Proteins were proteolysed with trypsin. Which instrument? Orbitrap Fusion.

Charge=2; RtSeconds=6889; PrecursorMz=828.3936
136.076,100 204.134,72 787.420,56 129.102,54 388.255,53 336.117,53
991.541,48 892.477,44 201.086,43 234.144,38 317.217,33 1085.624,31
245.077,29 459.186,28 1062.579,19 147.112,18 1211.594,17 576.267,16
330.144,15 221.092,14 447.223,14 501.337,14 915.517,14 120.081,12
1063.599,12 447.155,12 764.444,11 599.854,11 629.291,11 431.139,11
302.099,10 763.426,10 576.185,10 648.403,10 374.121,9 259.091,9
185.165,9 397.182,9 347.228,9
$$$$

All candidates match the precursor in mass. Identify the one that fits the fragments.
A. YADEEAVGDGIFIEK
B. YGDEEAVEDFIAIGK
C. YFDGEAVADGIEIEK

Result: B, YGDEEAVEDFIAIGK.

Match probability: 0.99
Marked peaks:
ion	m/z
immonium F	120.081
y1-H2O	129.102
immonium Y	136.076
y1	147.112
EA internal	201.086
y2	204.134
b2	221.092
DE internal	245.077
EE internal	259.091
GDE internal	302.099
y3	317.217
b3	336.117
DEE internal	374.121
y4	388.255
GDEE internal	431.139
b4-H2O	447.155
DFIA internal	447.223
y5	501.337
b5-H2O	576.185
y6	648.403
y7	763.426
y8	892.477
y9	991.541
y10	1062.579